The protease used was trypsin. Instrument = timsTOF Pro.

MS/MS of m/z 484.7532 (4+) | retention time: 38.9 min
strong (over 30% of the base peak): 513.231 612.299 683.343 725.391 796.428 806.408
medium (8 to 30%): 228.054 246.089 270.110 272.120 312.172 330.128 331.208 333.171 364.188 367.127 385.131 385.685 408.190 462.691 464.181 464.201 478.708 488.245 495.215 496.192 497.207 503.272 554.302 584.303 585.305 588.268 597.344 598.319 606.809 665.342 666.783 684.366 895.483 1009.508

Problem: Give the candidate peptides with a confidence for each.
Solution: KPDGDVLAMNVIEEIHR [0.99]

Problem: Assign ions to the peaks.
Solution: 612.299: b6 | 796.428: b8 | 683.343: y5 | 513.231: b5 | 725.391: b7 | 312.172: y2 | 554.302: y4 | 584.303: a6 | 495.215: b5-H2O | 246.089: MN internal | 895.483: y7 | 333.171: y5-H2O++ | 665.342: y5-H2O | 270.110: PDG internal

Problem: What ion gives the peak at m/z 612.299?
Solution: Peak at m/z 612.299, assigned b6: the first 6 residues (KPDGDV), charge 1+.